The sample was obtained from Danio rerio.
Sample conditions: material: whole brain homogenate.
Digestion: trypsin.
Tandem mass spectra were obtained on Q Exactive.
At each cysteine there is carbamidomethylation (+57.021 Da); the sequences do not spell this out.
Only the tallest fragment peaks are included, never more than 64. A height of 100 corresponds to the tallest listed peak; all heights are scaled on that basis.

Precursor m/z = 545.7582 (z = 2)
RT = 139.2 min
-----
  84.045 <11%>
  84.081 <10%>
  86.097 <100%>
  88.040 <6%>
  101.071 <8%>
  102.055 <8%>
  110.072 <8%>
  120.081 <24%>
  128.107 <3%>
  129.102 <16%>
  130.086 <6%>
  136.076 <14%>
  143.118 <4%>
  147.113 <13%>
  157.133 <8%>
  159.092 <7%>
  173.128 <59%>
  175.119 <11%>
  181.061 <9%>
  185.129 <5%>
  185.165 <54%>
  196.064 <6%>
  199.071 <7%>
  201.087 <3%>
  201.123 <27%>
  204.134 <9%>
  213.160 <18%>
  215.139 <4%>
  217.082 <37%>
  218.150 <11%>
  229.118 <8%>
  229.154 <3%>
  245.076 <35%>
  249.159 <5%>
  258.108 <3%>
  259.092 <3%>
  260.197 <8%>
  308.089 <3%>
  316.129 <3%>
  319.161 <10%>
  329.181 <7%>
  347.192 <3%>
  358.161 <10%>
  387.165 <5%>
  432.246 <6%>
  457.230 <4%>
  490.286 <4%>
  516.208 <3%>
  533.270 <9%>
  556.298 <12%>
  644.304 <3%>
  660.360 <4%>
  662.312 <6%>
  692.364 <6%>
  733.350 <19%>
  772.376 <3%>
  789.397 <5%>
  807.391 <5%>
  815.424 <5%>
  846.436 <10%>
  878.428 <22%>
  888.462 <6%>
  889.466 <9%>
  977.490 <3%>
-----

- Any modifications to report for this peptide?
  Negative.

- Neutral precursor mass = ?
  1089.502 Da, calculated as (m/z − 1.00728) × 2.

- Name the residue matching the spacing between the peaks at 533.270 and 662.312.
  Observed 129.042, residue mass 129.043, matched to glutamate (E).

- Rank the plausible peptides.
  DEIAEWEAK
Probability correct: 99%

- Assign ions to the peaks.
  {"y1 +K": 147.113, "y2 +A": 218.150, "y3 +E": 347.192, "y4 +W": 533.270, "y5 +E": 662.312, "y6 +A": 733.350, "y7 +I": 846.436, "b2 +DE": 245.076, "b3 +I": 358.161, "y1-H2O": 129.102, "y1-NH3": 130.086, "y2-NH3": 201.123, "y3-H2O": 329.181, "y5-H2O": 644.304, "a1": 88.040, "a2": 217.082, "int. IA-CO": 157.133, "int. IA": 185.129, "int. AE": 201.087, "int. EW": 316.129, "int. AEW": 387.165, "int. AEWE": 516.208, "Imm-E-H2O": 84.045, "Imm-K-NH3": 84.081, "Imm-L/I": 86.097, "Imm-E": 102.055, "Imm-W": 159.092}
Likely co-fragmented peptide: LVADAMTELK (2+, m/z 545.80): b2 213.160, y2 260.197, y4 490.286, y6 692.364, y7 807.391, y8 878.428, y9 977.490